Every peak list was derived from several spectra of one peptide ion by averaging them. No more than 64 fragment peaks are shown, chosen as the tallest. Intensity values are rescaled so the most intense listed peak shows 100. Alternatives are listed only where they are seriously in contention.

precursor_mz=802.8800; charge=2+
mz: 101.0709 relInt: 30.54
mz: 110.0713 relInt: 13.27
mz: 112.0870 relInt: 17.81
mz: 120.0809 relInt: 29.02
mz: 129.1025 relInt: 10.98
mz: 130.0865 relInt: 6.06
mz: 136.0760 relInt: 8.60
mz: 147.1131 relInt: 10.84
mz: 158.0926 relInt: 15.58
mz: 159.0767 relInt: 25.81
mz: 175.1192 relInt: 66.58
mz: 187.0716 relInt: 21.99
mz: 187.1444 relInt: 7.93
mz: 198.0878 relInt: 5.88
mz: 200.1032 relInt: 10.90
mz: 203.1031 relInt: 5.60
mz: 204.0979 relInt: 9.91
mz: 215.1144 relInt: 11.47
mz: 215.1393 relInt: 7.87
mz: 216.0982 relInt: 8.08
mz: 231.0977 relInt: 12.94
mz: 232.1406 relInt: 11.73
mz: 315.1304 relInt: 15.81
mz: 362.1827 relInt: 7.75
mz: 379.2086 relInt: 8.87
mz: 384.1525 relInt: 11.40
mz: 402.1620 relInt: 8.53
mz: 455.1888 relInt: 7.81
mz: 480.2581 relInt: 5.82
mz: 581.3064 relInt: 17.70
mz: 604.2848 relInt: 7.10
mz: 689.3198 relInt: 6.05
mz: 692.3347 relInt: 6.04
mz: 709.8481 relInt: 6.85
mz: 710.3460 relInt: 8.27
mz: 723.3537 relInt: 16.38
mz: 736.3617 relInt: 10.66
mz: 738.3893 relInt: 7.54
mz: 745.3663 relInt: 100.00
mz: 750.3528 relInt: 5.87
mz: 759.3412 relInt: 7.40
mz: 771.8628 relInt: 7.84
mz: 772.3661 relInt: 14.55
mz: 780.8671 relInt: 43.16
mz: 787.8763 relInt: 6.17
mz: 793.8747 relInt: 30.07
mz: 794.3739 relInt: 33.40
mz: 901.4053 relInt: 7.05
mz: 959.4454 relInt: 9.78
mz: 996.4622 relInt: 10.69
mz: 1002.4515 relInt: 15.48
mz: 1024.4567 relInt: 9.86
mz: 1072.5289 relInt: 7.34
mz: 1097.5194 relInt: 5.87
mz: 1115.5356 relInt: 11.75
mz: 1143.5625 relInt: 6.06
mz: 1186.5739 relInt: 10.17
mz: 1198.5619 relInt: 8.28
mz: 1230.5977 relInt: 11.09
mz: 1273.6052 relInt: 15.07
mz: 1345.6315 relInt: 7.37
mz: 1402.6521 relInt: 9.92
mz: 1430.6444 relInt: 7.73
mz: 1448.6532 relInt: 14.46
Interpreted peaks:
m/z 101.07: imm(Q)
m/z 112.09: imm(R-NH3)
m/z 120.08: imm(F)
m/z 158.09: y1-NH3
m/z 159.08: a2
m/z 175.12: y1
m/z 187.07: b2
m/z 187.14: internal-LT-CO
m/z 198.09: internal-QS-H2O
m/z 200.10: internal-AQ
m/z 203.10: internal-TT
m/z 215.11: y2-NH3
m/z 215.14: internal-LT
m/z 216.10: internal-QS
m/z 232.14: y2
m/z 315.13: b3
m/z 362.18: y3-NH3
m/z 379.21: y3
m/z 384.15: b4-H2O
m/z 402.16: b4
m/z 455.19: b5-H2O
m/z 480.26: y4
m/z 581.31: y5
m/z 709.85: y13++
m/z 710.35: y13++ M+1
m/z 736.36: y14-H2O++
m/z 745.37: y14++
m/z 793.87: precursor-H2O++
m/z 794.37: precursor-NH3++
m/z 901.41: y8-NH3
m/z 996.46: a10
m/z 1002.45: y9-NH3
m/z 1024.46: b10
m/z 1115.54: y10-NH3
m/z 1186.57: y11-NH3
m/z 1273.61: y12-NH3
m/z 1402.65: a14
m/z 1430.64: b14
Potential peptides:
1. DAQSALTVSETTFGR plus a sodium ion in place of a proton (+21.982 Da), site not determined (99%)
Protein match: Large ribosomal subunit protein uL4 (rplD, P60723)

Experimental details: The specimen is from Escherichia coli. Peptide fragmentation: HCD.